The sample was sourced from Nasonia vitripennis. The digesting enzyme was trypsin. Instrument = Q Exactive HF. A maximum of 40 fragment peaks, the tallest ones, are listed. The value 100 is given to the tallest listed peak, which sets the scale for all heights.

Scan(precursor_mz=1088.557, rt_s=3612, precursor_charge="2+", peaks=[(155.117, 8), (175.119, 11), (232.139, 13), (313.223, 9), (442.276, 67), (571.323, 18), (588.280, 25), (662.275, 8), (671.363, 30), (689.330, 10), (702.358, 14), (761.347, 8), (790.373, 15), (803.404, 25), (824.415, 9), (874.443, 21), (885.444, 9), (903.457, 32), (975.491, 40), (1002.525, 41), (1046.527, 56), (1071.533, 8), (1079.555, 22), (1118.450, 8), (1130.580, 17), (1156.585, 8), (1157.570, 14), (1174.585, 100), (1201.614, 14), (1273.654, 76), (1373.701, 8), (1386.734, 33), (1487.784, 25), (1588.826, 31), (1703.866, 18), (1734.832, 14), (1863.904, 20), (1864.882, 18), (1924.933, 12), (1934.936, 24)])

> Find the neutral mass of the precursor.
The neutral mass is 2175.099 Da, from (m/z − 1.00728) × 2.

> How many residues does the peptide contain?
Its length is 20 residues.

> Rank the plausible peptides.
KIAC(+57.02)DTTLVQATATMEPIGR 0.99

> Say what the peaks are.
mz,ion
175.119,y1+
232.139,y2+
313.223,b3+
442.276,y4+
571.323,y5+
588.280,b5+
689.330,b6+
702.358,y6+
790.373,b7+
803.404,y7+
874.443,y8+
885.444,b8-H2O+
903.457,b8+
975.491,y9+
1002.525,b9+
1046.527,y10+
1079.555,p-H2O++
1130.580,b10+
1156.585,y11-H2O+
1174.585,y11+
1201.614,b11+
1273.654,y12+
1373.701,b13+
1386.734,y13+
1487.784,y14+
1588.826,y15+
1703.866,y16+
1734.832,b16+
1863.904,y17+
1934.936,y18+

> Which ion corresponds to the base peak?
m/z 1174.585 = y11+; the last 11 residues (QATATMEPIGR), charge 1+.

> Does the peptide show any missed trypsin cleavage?
missed=1; after K1.

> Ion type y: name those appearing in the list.
y1, y2, y4, y5, y6, y7, y8, y9, y10, y11, y12, y13, y14, y15, y16, y17 and y18.

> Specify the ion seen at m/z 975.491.
The peak at m/z 975.491 is assigned to y9+, which represents the last 9 residues (TATMEPIGR), charge 1+.